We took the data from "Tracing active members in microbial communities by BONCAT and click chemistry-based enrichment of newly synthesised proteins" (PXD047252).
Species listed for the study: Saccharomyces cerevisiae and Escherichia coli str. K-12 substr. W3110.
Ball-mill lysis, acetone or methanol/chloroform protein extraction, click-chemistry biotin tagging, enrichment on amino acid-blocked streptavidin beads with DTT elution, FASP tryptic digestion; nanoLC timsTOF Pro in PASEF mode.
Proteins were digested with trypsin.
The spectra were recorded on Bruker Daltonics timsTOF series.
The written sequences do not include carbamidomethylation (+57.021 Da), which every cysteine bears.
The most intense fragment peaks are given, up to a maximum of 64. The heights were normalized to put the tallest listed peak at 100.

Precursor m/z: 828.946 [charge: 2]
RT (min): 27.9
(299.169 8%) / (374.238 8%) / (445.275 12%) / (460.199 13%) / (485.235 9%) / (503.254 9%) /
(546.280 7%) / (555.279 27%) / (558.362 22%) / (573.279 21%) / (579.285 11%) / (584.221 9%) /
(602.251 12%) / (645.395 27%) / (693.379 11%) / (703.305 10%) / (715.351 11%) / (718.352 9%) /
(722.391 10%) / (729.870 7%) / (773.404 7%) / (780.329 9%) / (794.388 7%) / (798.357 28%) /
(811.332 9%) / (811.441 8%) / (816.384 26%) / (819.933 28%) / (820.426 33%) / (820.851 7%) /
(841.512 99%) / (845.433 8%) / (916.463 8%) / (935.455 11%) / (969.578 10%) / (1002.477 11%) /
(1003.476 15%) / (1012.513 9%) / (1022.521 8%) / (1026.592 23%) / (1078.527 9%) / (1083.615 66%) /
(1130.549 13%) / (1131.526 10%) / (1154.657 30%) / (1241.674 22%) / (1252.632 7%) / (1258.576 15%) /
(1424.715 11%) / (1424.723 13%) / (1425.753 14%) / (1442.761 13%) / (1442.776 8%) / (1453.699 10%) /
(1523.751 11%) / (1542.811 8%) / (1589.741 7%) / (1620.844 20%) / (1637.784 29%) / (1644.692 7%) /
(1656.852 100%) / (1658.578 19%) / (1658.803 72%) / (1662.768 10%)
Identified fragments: y3 +NLK (374.238), y4 +A (445.275), y5 +L (558.362), y6 +S (645.395), y8 +PV (841.512), y9 +Q (969.578), y10 +G (1026.592), y11 +G (1083.615), y12 +A (1154.657), y13 +S (1241.674), y15 +SN (1442.761), b5 (503.254), b9 (816.384), b11 +PV (1012.513), y15-H2O (1424.723), y15-NH3 (1425.753), b5-H2O (485.235), prec-H2O^2+ (819.933), prec-NH3^2+ (820.426)
Interpretation: ITSNSAGGQPVSLANLK
Posterior probability: 0.99
Modifications: none; Molecular formula: C70H121N21O25; Share of listed intensity explained: 41%; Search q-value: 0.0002; Protein: Tryptophanase (tnaA, Q8XB34); Protein positions: 195-211; Species: Escherichia coli; Neutral mass: 1655.877 Da; Stretches of unproven order: I1-T2, S3-N4, P10-V11, N15-K17